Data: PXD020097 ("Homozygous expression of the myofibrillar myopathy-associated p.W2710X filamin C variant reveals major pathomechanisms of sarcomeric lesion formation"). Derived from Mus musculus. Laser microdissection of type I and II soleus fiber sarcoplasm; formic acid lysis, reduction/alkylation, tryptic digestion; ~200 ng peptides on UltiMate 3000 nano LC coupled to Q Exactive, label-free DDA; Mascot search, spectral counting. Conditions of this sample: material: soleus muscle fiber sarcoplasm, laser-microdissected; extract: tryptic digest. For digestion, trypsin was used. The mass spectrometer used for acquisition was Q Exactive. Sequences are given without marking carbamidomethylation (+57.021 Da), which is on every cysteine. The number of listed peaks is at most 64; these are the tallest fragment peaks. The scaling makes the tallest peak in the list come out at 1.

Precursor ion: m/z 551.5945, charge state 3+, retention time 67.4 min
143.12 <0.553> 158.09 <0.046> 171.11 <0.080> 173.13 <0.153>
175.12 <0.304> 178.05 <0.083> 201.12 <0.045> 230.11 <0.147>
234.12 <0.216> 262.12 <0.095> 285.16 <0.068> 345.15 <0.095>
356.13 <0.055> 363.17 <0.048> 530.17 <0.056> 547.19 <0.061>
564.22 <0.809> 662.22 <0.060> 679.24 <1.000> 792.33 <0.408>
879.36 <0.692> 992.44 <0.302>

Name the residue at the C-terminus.
Arginine (R).

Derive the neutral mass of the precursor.
1651.762 Da, calculated as (m/z − 1.00728) × 3.

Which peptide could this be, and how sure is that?
GINFTQLSIDNCDR
Probability correct: 99%

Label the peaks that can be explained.
mz,ion
143.12,a2
158.09,y1-NH3
171.11,b2
173.13,internal-LS-CO
175.12,y1
201.12,internal-LS
230.11,internal-TQ
234.12,internal-NF-CO
262.12,internal-NF
285.16,b3
345.15,internal-NFT-H2O
363.17,internal-NFT
547.19,y4-NH3
564.22,y4
662.22,y5-NH3
679.24,y5
792.33,y6
879.36,y7
992.44,y8

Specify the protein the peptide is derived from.
Titin (Ttn, A2ASS6), residues 25863 to 25876.